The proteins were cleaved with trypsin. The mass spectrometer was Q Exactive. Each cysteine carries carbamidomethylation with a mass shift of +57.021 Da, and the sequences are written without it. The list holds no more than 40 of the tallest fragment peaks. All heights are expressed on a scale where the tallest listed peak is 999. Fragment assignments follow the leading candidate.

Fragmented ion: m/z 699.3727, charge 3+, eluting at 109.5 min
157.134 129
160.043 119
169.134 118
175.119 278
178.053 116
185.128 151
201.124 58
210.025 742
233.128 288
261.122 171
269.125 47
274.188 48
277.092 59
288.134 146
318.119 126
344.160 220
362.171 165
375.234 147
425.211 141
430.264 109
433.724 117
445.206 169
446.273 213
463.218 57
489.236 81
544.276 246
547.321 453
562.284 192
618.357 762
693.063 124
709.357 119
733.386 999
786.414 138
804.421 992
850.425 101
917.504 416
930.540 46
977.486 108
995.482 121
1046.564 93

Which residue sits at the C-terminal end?
R, arginine.

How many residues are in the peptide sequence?
Its length is 20 residues.

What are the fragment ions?
157.134 = a2, 175.119 = y1, 185.128 = b2, 201.124 = internal-TV, 233.128 = internal-PY-CO, 261.122 = internal-PY, 274.188 = y2, 344.160 = internal-PYT-H2O, 362.171 = internal-PYT, 375.234 = y3, 446.273 = y4, 463.218 = internal-PYTT, 547.321 = y5, 562.284 = internal-PYTTV, 618.357 = y6, 709.357 = internal-PYTTVF, 733.386 = y7, 786.414 = y8-H2O, 804.421 = y8, 917.504 = y9

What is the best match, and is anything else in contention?
LAPYTTVFGTQLADATATVR, confident

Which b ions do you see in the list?
b2.

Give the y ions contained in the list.
y1, y2, y3, y4, y5, y6, y7, y8 and y9.

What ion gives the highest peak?
The ion observed at m/z 733.386 is y7. It represents the last 7 residues (DATATVR), charge 1+.